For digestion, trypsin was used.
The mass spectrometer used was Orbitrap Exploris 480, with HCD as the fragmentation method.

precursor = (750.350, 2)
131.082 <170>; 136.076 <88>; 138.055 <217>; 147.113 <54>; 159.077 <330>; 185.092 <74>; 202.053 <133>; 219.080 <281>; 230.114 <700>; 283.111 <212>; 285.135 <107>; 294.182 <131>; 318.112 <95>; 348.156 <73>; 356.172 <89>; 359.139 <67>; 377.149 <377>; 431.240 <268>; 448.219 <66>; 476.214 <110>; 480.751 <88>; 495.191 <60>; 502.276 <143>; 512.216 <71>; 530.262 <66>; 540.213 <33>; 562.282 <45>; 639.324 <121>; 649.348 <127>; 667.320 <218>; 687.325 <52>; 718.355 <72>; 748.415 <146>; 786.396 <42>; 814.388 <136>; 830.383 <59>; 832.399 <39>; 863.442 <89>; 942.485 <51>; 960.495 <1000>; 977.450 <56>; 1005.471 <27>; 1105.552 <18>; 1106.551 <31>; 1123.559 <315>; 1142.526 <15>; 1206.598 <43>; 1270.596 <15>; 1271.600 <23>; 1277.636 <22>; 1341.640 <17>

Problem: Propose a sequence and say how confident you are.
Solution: SAAM[Oxidation]YPDVFAHFK (99%)

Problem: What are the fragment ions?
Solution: a_2 = 131.082 | immonium Y = 136.076 | y_1 = 147.113 | b_2 = 159.077 | int. AM[Oxidation] = 219.080 | b_3 = 230.114 | int. HF = 285.135 | y_2 = 294.182 | int. FAH = 356.172 | b_4-H2O = 359.139 | b_4 = 377.149 | y_3 = 431.240 | b_5-CH4SO = 476.214 | y_8++ = 480.751 | y_4 = 502.276 | a_5 = 512.216 | int. PDVFA = 530.262 | b_5 = 540.213 | y_9++ = 562.282 | y_5 = 649.348 | int. PDVFAH = 667.320 | precursor-CH4SO++ = 718.355 | y_6 = 748.415 | y_7 = 863.442 | y_8-H2O = 942.485 | y_8 = 960.495 | b_10-CH4SO = 1005.471 | y_9-H2O = 1105.552 | y_9 = 1123.559 | b_11-CH4SO = 1142.526 | y_10-CH4SO = 1206.598 | y_10 = 1270.596 | y_10 13C = 1271.600 | y_11-CH4SO = 1277.636 | y_11 = 1341.640

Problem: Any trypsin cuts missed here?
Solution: Missed sites: 0.

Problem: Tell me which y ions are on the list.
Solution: y1, y2, y3, y4, y5, y6, y7, y8, y9, y10 and y11.

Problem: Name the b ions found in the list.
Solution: b2, b3, b4 and b5.